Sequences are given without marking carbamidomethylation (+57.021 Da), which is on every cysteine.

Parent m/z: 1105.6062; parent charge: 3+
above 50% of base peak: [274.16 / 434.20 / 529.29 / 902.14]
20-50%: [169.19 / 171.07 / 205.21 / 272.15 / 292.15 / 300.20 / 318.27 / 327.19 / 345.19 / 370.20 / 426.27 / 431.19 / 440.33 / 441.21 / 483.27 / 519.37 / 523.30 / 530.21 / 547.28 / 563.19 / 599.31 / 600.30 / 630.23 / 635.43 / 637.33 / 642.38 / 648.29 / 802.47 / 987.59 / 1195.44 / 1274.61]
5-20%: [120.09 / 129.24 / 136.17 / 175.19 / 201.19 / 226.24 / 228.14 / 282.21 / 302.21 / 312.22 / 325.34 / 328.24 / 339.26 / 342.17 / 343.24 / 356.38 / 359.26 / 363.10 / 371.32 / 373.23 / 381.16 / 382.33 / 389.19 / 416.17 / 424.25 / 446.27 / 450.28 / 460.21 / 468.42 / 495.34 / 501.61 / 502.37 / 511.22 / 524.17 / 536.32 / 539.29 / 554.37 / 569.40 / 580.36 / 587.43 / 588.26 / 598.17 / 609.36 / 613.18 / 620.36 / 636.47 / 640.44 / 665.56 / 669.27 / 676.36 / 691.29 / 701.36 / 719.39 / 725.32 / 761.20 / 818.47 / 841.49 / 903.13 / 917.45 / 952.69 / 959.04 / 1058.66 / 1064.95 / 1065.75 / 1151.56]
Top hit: M[Oxidation]GSAALTATGPVLNVLPLAVNLHATEDLPTLAK
Confidence: 99%
Could also be: none found
PTMs: oxidation on M1
Elemental formula: C147H248N38O46S
Cleavages seen: 13 of 32
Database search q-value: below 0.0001
Neutral mass: 3313.797 Da
Order taken from the database: M1-G2, T9-V15, P17-H23, T25-D27, P29-K33
Peak labels: a1 = 120.09 | y2-NH3 = 201.19 | b2 = 205.21 | b3-H2O or b6 2+ = 274.16 | b3 = 292.15 | b4-H2O = 345.19 | b4 = 363.10 | b5-H2O = 416.17 | b5 = 434.20 | y5 = 529.29 | b6 = 547.28 | a7 = 620.36 | b7-H2O = 630.23 | y6 = 642.38 | b7 = 648.29 | b8-H2O = 701.36 | b8 = 719.39 | y17 2+ = 902.14 | y18 2+ = 959.04 | y9 = 987.59 | y10 = 1058.66

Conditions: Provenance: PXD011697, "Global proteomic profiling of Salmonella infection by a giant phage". Origin (species): Salmonella phage SPN3US. Recorded for this sample: material: cells; medium: M9CA medium with glucose. Digestion: trypsin. Acquisition instrument: Orbitrap Fusion Lumos. Fragment tolerance: 0.5 m/z.